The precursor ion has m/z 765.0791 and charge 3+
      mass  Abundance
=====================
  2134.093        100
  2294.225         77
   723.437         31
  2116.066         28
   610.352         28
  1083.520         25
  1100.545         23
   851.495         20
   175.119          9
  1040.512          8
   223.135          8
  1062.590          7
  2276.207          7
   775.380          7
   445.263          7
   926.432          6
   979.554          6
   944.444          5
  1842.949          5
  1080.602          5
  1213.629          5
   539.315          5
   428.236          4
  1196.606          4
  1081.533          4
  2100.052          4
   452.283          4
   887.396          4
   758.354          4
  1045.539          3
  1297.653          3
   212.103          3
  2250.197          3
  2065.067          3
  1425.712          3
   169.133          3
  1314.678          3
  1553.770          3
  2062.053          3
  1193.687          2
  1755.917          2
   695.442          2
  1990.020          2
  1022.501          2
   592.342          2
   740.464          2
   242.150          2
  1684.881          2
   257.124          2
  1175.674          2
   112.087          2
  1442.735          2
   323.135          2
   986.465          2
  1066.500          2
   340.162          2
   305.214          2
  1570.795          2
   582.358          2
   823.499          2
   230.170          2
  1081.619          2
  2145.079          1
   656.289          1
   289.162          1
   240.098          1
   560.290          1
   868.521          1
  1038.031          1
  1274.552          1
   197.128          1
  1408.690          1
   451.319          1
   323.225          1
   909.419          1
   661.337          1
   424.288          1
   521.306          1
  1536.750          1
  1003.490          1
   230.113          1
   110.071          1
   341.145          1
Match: [+304.2071]-FSALQQTLPVENTDNRR, almost certain, 99%
Explained intensity: 47%; Bonds covered: 14 of 16; Order taken from the database: V10-E11, N15-R16
Fragment ions: 723.44 = b4, 610.35 = b3, 1083.52 = y9-NH3, 1100.55 = y9, 851.50 = b5, 175.12 = y1, 223.14 = y3^2+, 1062.59 = b7-H2O, 775.38 = y6, 445.26 = y3, 979.55 = b6, 1080.60 = b7, 1213.63 = y10, 539.32 = b2, 428.24 = y3-NH3, 1196.61 = y10-NH3, 452.28 = b1, 887.40 = y7-NH3, 758.35 = y6-NH3, 1297.65 = y11-NH3, 212.10 = int QT-H2O, 1425.71 = y12-NH3, 169.13 = int PV-CO, 1314.68 = y11, 1553.77 = y13-NH3, 1193.69 = b8, 695.44 = a4, 592.34 = b3-H2O, 242.15 = int LQ, 257.12 = int QQ, 1175.67 = b8-H2O, 112.09 = imm. R-NH3, 1442.74 = y12, 986.47 = y8-NH3, 305.21 = intact tag, 1570.80 = y13, 582.36 = a3, 823.50 = a5, 656.29 = int PVENTD, 560.29 = y4, 197.13 = int PV, 661.34 = y5, 424.29 = a1, 521.31 = b2-H2O, 1003.49 = y8, 230.11 = int QT

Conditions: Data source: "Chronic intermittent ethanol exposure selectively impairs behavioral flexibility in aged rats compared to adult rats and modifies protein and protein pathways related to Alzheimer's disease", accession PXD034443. The biological material was derived from Rattus norvegicus. Conditions of this sample: material: hippocampus; time: aged (70 weeks old at start); tmt mix: ethanol gavage and water gavage rats; fraction: 8. The protease here was trypsin. Tandem mass spectra were obtained on Q Exactive HF.